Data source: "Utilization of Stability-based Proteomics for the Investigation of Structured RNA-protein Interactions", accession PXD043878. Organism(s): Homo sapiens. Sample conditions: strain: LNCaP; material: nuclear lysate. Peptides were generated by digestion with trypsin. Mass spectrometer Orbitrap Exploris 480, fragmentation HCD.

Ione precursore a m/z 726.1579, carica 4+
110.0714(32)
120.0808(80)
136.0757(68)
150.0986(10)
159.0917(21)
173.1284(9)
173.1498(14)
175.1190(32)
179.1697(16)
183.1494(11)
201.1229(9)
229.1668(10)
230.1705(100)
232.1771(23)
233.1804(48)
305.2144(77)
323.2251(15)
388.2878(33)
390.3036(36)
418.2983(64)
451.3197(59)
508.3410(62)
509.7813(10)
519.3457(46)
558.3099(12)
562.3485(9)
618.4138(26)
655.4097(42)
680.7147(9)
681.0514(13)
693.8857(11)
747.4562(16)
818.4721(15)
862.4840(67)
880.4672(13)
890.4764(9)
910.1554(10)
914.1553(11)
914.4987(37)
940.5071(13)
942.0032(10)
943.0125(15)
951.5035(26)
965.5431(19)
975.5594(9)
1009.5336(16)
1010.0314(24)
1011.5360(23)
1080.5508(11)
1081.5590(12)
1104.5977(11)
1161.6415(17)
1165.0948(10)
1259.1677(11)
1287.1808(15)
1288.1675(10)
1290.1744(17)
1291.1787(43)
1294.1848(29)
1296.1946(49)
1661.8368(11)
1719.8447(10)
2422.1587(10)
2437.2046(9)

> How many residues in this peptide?
16 residues.

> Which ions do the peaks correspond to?
ion	m/z
immonium F	120.0808
intact tag	305.2144
immonium Y	136.0757
b5	862.4840
b1	418.2983
y2	508.3410
y1	451.3197
b2	519.3457
y3	655.4097
a1	390.3036
b3	618.4138
y5	965.5431
b4	747.4562
y4	818.4721
y11³⁺ 13C	681.0514
y11³⁺	680.7147
b6	975.5594

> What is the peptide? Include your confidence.
1. [TMTpro]-LTVEDLEK[TMTpro]ERDFYFGK[TMTpro] (99%)